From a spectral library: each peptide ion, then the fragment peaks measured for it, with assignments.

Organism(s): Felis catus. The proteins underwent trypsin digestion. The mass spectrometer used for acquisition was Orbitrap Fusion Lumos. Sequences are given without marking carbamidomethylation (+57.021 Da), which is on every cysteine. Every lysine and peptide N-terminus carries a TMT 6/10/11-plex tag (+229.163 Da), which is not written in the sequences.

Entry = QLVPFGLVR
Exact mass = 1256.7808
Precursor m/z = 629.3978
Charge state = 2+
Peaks
110.071(413) | 120.081(366) immonium F | 136.076(469) | 148.196(127) | 148.211(172) | 148.220(224)
148.229(399) | 148.247(477) | 148.256(368) | 148.264(197) | 148.306(142) | 148.667(115)
155.081(231) | 175.119(999) y1 | 178.238(202) | 185.092(217) | 198.088(114) | 199.108(127)
230.170(818) tag ion | 248.180(191) | 254.113(136) | 269.169(172) | 287.422(115) | 289.689(124)
334.842(122) | 345.197(168) | 358.230(195) b1 | 376.276(241) | 418.294(121) | 430.289(136)
449.719(611) | 455.231(142) | 458.281(304) | 471.312(173) b2 | 473.328(190) | 500.225(251)
506.259(130) | 516.301(209) | 530.291(120) | 530.338(202) | 532.217(141) | 558.348(136)
570.381(502) b3 | 574.340(138) y5-NH3 | 591.369(211) | 593.354(124) | 597.332(495) | 601.274(484)
611.332(245) | 612.320(322) | 621.344(413) | 660.394(142) | 688.412(270) y6 | 692.383(390)
748.410(127) | 760.425(184) | 787.481(128) y7 | 806.424(412) | 830.361(118) | 871.524(289) b6
889.458(183) | 984.606(181) b7 | 1099.665(192) | 1100.661(515)
Estimated probability: 99%

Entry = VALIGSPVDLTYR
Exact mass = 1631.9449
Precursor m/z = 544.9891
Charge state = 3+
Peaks
102.055(65) | 110.071(77) | 120.081(216) | 136.076(224) immonium Y | 169.133(219) internal PV-CO | 175.119(88) y1
178.238(106) | 196.108(77) | 197.129(74) internal PV | 230.170(426) tag ion | 301.244(124) a1 | 312.156(106) internal PVD
329.238(269) b1 | 336.209(54) | 343.254(89) | 376.276(218) | 400.276(374) b2 | 411.276(78)
432.235(124) y7++ | 439.230(95) y3 | 442.323(85) | 458.282(259) | 473.327(59) | 476.307(112)
485.366(52) a3 | 500.303(77) | 512.357(65) | 513.316(72) | 513.360(999) b3 | 513.401(63)
517.320(156) | 527.377(55) | 536.306(234) | 547.347(115) | 552.314(358) y4 | 561.843(53)
565.299(118) | 598.410(73) | 612.341(54) | 614.405(55) | 626.444(309) b4 | 651.322(51)
667.341(742) y5 | 683.375(111) | 683.465(394) b5 | 710.408(101) | 712.368(95) | 717.451(93)
728.436(85) | 742.501(53) a6 | 752.489(100) b6-H2O | 761.437(58) | 766.409(231) y6 | 770.498(245) b6
771.406(82) | 811.405(66) | 863.462(471) y7 | 918.518(66) | 924.503(56) | 925.515(115)
975.462(114) | 975.550(94) | 989.504(66) y9-H2O | 1007.515(135) y9
Estimated probability: 99%

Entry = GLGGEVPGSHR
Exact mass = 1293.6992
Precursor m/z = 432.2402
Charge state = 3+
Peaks
102.055(66) immonium E | 110.071(113) immonium H | 120.081(116) | 155.081(34) internal PG | 157.125(68) | 158.092(74) y1-NH3
170.121(38) | 175.119(355) y1 | 175.156(45) | 178.238(36) | 188.160(47) | 229.130(34)
230.170(586) tag ion | 247.197(45) | 248.181(35) | 277.146(272) y5++ | 287.192(44) b1 | 320.194(35)
339.234(44) | 351.179(41) | 358.228(60) | 359.248(45) | 362.027(87) | 367.229(111)
372.282(40) a2 | 376.276(271) | 378.750(353) | 379.173(49) internal PGSH | 387.245(56) | 399.210(64) y3
400.276(118) b2 | 400.763(279) | 416.269(41) | 429.302(43) a3 | 456.232(333) y4 | 457.297(199) b3
459.314(64) | 477.324(91) | 486.325(51) a4 | 490.320(62) | 493.251(69) | 514.319(284) b4
535.270(78) y5-H2O | 536.258(80) y5-NH3 | 547.312(113) | 553.284(809) y5 | 570.347(34) | 586.340(105)
599.370(57) | 615.367(607) a5 | 618.348(172) | 634.335(62) | 634.411(38) | 643.362(999) b5
688.425(36) | 704.451(59) | 705.372(48) | 705.451(175) | 706.371(144) | 706.440(492)
707.455(399) | 709.379(75) | 714.436(64) a6 | 742.433(60) b6
Estimated probability: 99%

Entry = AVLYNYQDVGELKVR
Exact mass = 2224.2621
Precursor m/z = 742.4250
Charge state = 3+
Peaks
101.071(133) immonium Q | 110.071(296) | 120.081(121) | 136.075(378) immonium Y | 175.119(432) y1 | 183.149(125)
211.144(109) | 212.102(180) | 226.119(131) | 230.170(999) tag ion | 248.181(323) | 301.207(270) b1
315.259(108) | 343.254(135) | 372.280(112) a2 | 376.275(392) | 400.276(301) b2 | 413.226(150)
464.277(143) | 473.331(111) | 513.359(444) b3 | 515.334(792) y7++ | 557.358(182) | 572.313(306)
605.388(122) | 613.833(162) | 622.840(194) | 629.377(121) | 636.876(127) y9++ | 643.360(113)
676.424(319) b4 | 686.866(670) | 696.342(157) | 710.433(114) | 718.466(128) | 733.934(128)
736.421(108) p-H2O+++ | 736.754(232) p-NH3+++ | 760.977(113) | 787.529(124) | 788.524(160) | 790.464(372) b5
791.936(165) | 836.410(171) | 853.414(145) | 854.420(146) | 856.960(165) y12++ | 858.471(345)
913.492(132) y13++ | 930.595(187) y6 | 963.041(133) y14++ | 998.547(135) | 1027.067(190) | 1029.661(129) y7
1030.506(247) | 1034.072(194) | 1034.573(375) | 1035.074(541) | 1113.706(256) | 1140.694(130)
1144.684(214) y8 | 1158.563(151) | 1164.635(127) | 1196.610(266) b8
Estimated probability: 99%